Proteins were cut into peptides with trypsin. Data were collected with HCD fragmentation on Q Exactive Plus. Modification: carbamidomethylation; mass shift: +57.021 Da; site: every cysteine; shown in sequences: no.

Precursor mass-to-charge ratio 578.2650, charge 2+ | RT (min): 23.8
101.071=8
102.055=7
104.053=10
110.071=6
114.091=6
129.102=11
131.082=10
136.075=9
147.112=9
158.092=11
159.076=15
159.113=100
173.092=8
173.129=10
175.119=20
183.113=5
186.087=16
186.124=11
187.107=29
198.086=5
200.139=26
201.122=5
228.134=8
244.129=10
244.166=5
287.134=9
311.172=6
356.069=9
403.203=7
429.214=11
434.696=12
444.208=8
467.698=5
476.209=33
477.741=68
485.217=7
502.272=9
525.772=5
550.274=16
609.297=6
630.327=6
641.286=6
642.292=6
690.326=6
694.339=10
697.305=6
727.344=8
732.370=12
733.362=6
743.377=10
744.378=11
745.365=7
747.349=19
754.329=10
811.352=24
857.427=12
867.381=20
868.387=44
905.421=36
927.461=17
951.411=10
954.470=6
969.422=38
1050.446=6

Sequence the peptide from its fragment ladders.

Given a precursor m/z of 578.2650 and a charge of 2+, the neutral mass equals 1154.515 Da.

y ions: C-terminus first, starting mass water plus a proton (19.018):
y1 175.119: +156.101 = R
y3 403.203: +228.084 = a gap that may be M + P, or N + N (this step gives no order)
y4 550.274: +147.071 = F
y5 697.305: +147.031 = M(+15.99)
y6 754.329: +57.024 = G
y7 811.352: +57.023 = G
y9 969.422: +158.070 = a gap that may be A + S, or G + T (this step gives no order)
Taking the last y ion from MH+ leaves 186.10 = a gap that may be S + V (this step gives no order)

We read the b series from the N-terminus, starting from a proton (1.007):
b2 187.107: +186.100 = a gap that may be S + V (this step gives no order)
b3 244.129: +57.022 = G
b? 867.381: +623.252 = an unresolved gap
The gap from the last b ion to the whole peptide (MH+, less water) is 270.13, which corresponds to a gap that may be N + R (this step gives no order)

The complement of y 811.352 lies 101.05 from b 244.129: T
The complement of y 403.203 lies 114.05 from b 867.381: N
The complement of y 175.119 lies 114.03 from b 867.381: N

Putting the steps together: <gap 186.100>GTGGM[+15.9949]FNNR. This is not a full sequence.

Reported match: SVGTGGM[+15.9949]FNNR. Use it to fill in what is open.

Gap 186.100 -> SV (186.100)
Calculated mass 1154.514 Da; observed 1154.515 Da.

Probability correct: 99%
Assigned peaks: a2 = 159.113; y9 = 969.422; y9-CH4SO = 905.421; y9-H2O^2+ = 476.209; b2 = 187.107; y7 = 811.352; y1 = 175.119; b9 = 867.381; y7-CH4SO = 747.349; y4 = 550.274; y1-NH3 = 158.092; b3 = 244.129; y6 = 754.329; y9-H2O = 951.411; immonium M = 104.053; y3 = 403.203; y9^2+ = 485.217; y6-CH4SO = 690.326; y5 = 697.305